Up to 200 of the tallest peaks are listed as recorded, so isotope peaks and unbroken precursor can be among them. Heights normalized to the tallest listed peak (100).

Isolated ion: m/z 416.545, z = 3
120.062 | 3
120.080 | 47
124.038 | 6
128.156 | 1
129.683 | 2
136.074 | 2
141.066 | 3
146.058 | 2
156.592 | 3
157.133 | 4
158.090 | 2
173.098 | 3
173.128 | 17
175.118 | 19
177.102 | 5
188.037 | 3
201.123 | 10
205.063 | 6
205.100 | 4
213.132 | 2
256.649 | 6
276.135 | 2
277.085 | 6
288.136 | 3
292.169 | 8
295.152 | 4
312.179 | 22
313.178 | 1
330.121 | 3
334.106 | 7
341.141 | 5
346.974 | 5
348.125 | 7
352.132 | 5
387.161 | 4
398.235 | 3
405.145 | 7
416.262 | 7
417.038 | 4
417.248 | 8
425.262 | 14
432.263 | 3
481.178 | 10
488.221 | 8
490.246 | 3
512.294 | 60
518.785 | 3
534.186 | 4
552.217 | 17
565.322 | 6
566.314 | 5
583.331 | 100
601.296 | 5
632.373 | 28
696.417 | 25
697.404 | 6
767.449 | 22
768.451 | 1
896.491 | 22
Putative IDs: {"FGM(ox)EAIASLHR": "99%"}
Formula: C54H86N16O16S
Calculated mass: 1246.6128 Da
Share of listed intensity explained: 79%
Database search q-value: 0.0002
Peak labels:
120.080,immonium F
156.592,y2++
158.090,y1-NH3
173.128,internal SL-CO
175.118,y1
177.102,a2
201.123,internal SL
205.063,internal GM(ox)
205.100,b2
213.132,y3++
256.649,y4++
277.085,internal M(ox)E
288.136,b3-CH4SO
292.169,y5++
295.152,y2-NH3
312.179,y2
334.106,internal GM(ox)E
348.125,internal M(ox)EA
352.132,b3
405.145,internal GM(ox)EA
425.262,y3
481.178,b4
512.294,y4
552.217,b5
565.322,y5-H2O
566.314,y5-NH3
583.331,y5
601.296,b6-CH4SO
696.417,y6
767.449,y7
768.451,y7 isotope
896.491,y8

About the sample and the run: The sample under study is from Drosophila melanogaster. Experimental condition: strain: S2 cells; material: nuclear extract; extract: immunoprecipitation eluate. enzyme=trypsin. Measured on Orbitrap Fusion Lumos.